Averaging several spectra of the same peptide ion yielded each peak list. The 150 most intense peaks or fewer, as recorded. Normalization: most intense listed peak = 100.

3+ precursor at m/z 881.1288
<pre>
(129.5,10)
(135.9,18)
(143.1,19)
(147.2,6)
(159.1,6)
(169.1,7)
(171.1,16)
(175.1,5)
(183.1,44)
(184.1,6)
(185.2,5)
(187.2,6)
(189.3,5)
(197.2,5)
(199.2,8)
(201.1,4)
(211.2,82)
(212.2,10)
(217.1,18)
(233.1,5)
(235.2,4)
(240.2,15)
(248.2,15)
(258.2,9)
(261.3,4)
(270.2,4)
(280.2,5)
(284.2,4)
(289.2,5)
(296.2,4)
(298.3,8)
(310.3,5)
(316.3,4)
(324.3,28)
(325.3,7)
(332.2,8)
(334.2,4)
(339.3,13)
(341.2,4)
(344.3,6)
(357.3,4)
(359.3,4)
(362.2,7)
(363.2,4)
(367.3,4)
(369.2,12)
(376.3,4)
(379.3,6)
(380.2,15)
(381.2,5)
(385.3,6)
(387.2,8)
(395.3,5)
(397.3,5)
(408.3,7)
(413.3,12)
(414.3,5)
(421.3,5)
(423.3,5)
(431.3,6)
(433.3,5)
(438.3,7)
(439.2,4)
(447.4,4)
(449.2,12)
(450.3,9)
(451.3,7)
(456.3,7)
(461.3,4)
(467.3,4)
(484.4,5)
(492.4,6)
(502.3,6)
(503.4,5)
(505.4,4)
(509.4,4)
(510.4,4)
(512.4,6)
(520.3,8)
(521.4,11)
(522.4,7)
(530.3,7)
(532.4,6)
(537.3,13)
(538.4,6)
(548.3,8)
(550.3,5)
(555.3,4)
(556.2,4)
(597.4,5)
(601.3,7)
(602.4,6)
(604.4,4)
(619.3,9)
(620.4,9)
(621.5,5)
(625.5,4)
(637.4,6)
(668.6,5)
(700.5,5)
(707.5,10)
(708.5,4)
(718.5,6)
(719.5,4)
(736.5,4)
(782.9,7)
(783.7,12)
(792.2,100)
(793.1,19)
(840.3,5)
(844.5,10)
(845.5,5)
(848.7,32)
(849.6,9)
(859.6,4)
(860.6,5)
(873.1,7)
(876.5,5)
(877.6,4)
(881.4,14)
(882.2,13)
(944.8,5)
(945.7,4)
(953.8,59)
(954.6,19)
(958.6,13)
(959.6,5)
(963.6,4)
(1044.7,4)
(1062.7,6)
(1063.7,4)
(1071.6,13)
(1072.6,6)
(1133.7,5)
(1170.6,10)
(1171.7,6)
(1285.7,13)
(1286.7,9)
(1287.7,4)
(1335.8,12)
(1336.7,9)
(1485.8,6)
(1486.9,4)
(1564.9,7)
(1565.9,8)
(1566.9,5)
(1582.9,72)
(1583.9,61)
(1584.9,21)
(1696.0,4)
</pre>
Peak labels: y1 147.2; y2 248.2; y5 521.4; y6 620.4; y7 707.5; y8 844.5; y9 958.6; y10 1071.6; y11 1170.6; y12 1285.7; y14 1485.8; y15 1582.9; y15^2 792.2; y16 1696.0; y16^2 848.7; y18^2 953.8; b2 171.1; b3 258.2; b4 387.2; b5 550.3; b6 637.4; y4-NH3 433.3; b3-H2O 240.2; b4-H2O 369.2; b6-H2O 619.3; a2 143.1; y7+i 708.5; y8+i 845.5; y9+i 959.6; y10+i 1072.6; y11+i 1171.7; y12+i 1286.7; y14+i 1486.9; y15+i 1583.9
Putative peptide: AVSEYSVPIIPSIDVLNHSVASDTK
Reliability: firm
Modifications: none; Elemental formula: C117H189N29O40; Calculated mass: 2640.3647 Da; Backbone bonds with an ion: 19 of 24

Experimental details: The sample is from Zea mays. The peptide ions were fragmented by HCD. Fragments were measured at unit resolution, so match them within 0.5 m/z.